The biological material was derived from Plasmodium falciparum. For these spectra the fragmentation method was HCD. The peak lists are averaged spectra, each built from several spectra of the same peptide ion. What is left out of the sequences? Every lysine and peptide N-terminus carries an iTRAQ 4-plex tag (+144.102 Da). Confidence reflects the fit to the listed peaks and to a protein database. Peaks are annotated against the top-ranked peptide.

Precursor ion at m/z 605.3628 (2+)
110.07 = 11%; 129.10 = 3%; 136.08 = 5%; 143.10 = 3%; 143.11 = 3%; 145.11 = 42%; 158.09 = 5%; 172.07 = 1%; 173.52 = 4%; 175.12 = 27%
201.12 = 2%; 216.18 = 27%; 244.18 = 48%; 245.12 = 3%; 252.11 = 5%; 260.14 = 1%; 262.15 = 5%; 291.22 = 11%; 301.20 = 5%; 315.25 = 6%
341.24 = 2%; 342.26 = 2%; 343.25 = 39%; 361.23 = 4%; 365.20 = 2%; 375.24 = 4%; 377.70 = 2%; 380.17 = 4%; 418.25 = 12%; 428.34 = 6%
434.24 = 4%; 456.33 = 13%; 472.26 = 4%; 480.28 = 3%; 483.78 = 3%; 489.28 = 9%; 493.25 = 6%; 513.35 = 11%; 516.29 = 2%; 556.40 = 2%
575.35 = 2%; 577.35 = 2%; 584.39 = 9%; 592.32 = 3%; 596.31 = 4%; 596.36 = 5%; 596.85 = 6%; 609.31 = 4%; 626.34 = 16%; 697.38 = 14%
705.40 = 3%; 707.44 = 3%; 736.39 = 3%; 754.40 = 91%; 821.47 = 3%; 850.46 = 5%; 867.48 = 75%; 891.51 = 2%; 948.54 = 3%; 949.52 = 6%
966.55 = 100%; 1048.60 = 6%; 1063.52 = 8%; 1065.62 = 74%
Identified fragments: y1 at 175.12; y2 at 262.15; y3 at 375.24; y4 at 489.28; y5 at 626.34; y6 at 697.38; y7 at 754.40; y7^2 at 377.70; y8 at 867.48; y8^2 at 434.24; y9 at 966.55; y9^2 at 483.78; b1 at 244.18; b2 at 343.25; b3 at 456.33; b4 at 513.35; b5 at 584.39; b6^2 at 361.23; b7^2 at 418.25; y1-NH3 at 158.09; y2-NH3 at 245.12; y4-NH3 at 472.26; y5-NH3 at 609.31; y7-H2O at 736.39; y8-NH3 at 850.46; y9-NH3 at 949.52; a1 at 216.18; a2 at 315.25; a3 at 428.34; a5 at 556.40; precursor-H2O^2 at 596.36; precursor-NH3^2 at 596.85; internal LS at 201.12; internal HN at 252.11; internal HNL at 365.20; internal GAHN at 380.17; imm H at 110.07; intact tag at 145.11
Best hit: VVLGAHNLSR
Probability correct: 99%
Close rivals: none in contention
Modified residues: only the fixed ones | Explained intensity: 79% | Backbone bonds with an ion: 9 of 9 | Residues whose order the peaks leave open: none